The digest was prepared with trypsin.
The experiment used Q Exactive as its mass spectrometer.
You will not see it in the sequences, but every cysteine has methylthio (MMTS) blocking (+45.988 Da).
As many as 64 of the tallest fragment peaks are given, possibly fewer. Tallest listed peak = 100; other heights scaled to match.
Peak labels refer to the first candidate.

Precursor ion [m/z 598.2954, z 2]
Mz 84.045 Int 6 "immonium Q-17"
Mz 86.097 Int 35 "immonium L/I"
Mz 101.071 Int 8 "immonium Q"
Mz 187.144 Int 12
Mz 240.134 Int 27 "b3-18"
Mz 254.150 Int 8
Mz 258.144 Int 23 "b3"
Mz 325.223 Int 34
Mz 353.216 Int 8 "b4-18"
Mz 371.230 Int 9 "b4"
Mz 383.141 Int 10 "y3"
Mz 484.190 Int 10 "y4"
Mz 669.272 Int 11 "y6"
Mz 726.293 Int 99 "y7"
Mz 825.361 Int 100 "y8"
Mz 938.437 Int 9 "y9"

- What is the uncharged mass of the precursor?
  Multiplying (m/z − 1.00728) by 2 gives a neutral mass of 1194.576 Da.

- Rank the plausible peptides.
  1) VGTIVGGQTSCK (0.99)

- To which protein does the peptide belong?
  Prephenate dehydrogenase [NADP(+)] (TYR1, P20049), residues 98 to 109.

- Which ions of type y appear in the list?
  y3, y4, y6, y7, y8 and y9.

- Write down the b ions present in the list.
  b3 and b4.